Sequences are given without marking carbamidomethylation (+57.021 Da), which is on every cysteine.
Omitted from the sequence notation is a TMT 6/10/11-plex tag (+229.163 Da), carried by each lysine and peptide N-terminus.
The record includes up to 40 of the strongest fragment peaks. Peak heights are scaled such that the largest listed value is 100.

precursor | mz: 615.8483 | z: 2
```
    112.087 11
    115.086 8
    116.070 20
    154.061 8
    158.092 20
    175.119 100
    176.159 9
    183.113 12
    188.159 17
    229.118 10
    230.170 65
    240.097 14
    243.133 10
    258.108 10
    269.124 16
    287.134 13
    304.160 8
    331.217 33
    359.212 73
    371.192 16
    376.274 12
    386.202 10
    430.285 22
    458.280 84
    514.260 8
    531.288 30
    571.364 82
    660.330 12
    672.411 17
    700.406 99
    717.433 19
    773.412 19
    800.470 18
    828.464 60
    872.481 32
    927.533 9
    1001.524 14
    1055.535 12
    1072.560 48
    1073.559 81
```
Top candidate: EVLEQVER (prob. 99%)
Modifications: only the fixed ones
Chemical formula: C50[13C]4H92N13[15N]O18
Matched intensity: 76%
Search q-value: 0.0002
Precursor neutral mass: 1229.682 Da
Assigned peaks:
```
    112.087 11 (imm(R-NH3))
    115.086 8 (?)
    116.070 20 (?)
    154.061 8 (?)
    158.092 20 (y(1)-NH3)
    175.119 100 (y(1))
    176.159 9 (?)
    183.113 12 (?)
    188.159 17 (?)
    229.118 10 (internal VE)
    230.170 65 (cleaved tag)
    240.097 14 (internal EQ-H2O)
    243.133 10 (internal LE)
    258.108 10 (internal EQ)
    269.124 16 (?)
    287.134 13 (y(2)-NH3)
    304.160 8 (y(2))
    331.217 33 (a(1))
    359.212 73 (b(1))
    371.192 16 (internal LEQ)
    376.274 12 (?)
    386.202 10 (y(3)-NH3)
    430.285 22 (a(2))
    458.280 84 (b(2))
    514.260 8 (y(4)-NH3)
    531.288 30 (y(4))
    571.364 82 (b(3))
    660.330 12 (y(5))
    672.411 17 (a(4))
    700.406 99 (b(4))
    717.433 19 (?)
    773.412 19 (y(6))
    800.470 18 (a(5))
    828.464 60 (b(5))
    872.481 32 (y(7))
    927.533 9 (b(6))
    1001.524 14 (?)
    1055.535 12 (?)
    1072.560 48 (?)
    1073.559 81 (?)
```

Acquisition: The sample derives from Homo sapiens. The proteins had been digested by trypsin. The spectra were recorded on Q Exactive.